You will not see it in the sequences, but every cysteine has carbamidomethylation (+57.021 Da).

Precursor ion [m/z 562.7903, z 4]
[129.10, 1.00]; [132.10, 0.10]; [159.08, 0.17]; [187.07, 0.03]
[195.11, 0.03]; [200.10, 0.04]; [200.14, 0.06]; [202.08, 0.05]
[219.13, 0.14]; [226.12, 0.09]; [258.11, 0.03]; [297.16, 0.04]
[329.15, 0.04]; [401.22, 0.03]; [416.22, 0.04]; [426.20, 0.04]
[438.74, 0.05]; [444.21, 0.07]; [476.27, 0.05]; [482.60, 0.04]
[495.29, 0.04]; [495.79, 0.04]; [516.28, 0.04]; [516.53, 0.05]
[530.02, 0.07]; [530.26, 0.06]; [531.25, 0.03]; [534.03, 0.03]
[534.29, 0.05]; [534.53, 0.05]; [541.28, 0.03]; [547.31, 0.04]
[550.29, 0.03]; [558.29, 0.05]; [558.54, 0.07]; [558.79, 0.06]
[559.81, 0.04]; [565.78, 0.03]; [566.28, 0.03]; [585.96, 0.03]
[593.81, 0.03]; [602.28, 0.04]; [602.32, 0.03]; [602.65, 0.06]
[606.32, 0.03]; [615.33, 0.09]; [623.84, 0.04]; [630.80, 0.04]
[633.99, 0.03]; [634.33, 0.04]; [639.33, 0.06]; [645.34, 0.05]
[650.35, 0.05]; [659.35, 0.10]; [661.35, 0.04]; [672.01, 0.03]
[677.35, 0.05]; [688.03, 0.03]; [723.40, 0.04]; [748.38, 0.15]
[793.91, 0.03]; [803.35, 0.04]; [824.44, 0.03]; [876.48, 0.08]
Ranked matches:
* DAKESASNKAQEIKSNAKESL: firm
Modified residues: none
Calculated mass: 2247.1343 Da
Mass error: -1.0 ppm
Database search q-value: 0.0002
Source protein: Ankyrin-1-like isoform X1 (LOC113497879, A0A7E5VYS0)
Protein positions: 1823-1843
Species: Trichoplusia ni
Observed mass: 2247.132 Da
Residues whose order the peaks leave open: S7-N8
Fragment ions: {"159.08": "a2", "748.38": "y7", "219.13": "y2", "659.35": "y12 2+", "132.10": "y1", "615.33": "y11-NH3 2+", "876.48": "y8", "558.54": "parent-NH3 4+", "444.21": "b4", "558.79": "parent-NH3 4+ M+1", "602.65": "y17 3+ M+1", "200.14": "internal AK", "476.27": "y4", "645.34": "y18 3+", "650.35": "y12-H2O 2+", "438.74": "y8 2+", "558.29": "parent-H2O 4+", "202.08": "internal SN", "677.35": "b19 3+", "516.53": "y19 4+ M+1", "426.20": "b4-H2O", "329.15": "internal AQE", "803.35": "b8", "200.10": "internal AQ", "634.33": "b18 3+", "297.16": "b3-H2O", "661.35": "y6", "602.28": "b6", "547.31": "y5", "559.81": "y10 2+", "482.60": "y13 3+", "495.79": "y9 2+ M+1", "516.28": "y19 4+", "495.29": "y9 2+", "416.22": "a4", "723.40": "y13 2+", "623.84": "y11 2+", "531.25": "b5", "602.32": "y17 3+", "401.22": "internal ASNK", "566.28": "b11 2+ M+1", "565.78": "b11 2+", "534.03": "y20 4+", "187.07": "b2", "688.03": "y19 3+", "258.11": "internal QE"}

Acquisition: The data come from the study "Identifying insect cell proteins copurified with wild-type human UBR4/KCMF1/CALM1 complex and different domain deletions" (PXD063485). The material is from Trichoplusia ni. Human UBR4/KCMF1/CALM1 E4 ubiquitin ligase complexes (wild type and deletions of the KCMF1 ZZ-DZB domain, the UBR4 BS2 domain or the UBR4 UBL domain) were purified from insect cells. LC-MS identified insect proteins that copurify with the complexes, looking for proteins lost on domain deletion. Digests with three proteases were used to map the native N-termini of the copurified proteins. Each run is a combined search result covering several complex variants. Recorded for this sample: strain: High Five cells; material: purified recombinant human UBR4/KCMF1/CALM1 complex with copurified insect proteins; extract: HisTrap affinity and size-exclusion purification. The proteins underwent Asp-N digestion. Spectra were recorded on Orbitrap Exploris 480 using HCD fragmentation.